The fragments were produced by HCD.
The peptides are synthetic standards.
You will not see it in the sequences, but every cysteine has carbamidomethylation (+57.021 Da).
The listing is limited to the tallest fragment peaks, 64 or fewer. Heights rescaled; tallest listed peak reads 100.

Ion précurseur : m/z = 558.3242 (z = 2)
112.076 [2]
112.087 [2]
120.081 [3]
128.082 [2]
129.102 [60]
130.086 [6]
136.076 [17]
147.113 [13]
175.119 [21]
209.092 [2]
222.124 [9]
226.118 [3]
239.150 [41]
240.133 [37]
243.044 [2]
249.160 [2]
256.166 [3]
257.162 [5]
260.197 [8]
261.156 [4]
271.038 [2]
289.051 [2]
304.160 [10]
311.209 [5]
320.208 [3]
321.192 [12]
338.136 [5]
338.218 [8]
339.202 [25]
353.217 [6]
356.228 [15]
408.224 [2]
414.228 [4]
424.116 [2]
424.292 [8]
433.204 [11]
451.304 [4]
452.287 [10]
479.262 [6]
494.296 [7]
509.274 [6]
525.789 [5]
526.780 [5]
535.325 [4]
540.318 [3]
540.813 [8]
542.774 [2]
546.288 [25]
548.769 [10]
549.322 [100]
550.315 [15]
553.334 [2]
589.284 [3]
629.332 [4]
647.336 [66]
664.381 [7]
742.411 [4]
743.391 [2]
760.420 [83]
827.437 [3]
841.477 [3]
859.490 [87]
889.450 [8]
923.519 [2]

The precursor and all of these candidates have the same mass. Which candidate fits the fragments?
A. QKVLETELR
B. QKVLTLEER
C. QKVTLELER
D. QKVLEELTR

QKVLTLEER, labeled B. Matched b and y ions: 7 for A, 10 for B, 8 for C and 7 for D.

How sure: confident, 99%
Annotated peaks:
112.087 immonium R-NH3
175.119 y1+
239.150 b2-H2O+
240.133 b2-NH3+
257.162 b2+
304.160 y2+
338.218 b3-H2O+
339.202 b3-NH3+
356.228 b3+
433.204 y3+
451.304 b4-H2O+
452.287 b4-NH3+
494.296 y8++
546.288 y4+
549.322 precursor-H2O++
553.334 b5-NH3+
647.336 y5+
742.411 y6-H2O+
743.391 y6-NH3+
760.420 y6+
841.477 y7-H2O+
859.490 y7+
923.519 b8-H2O+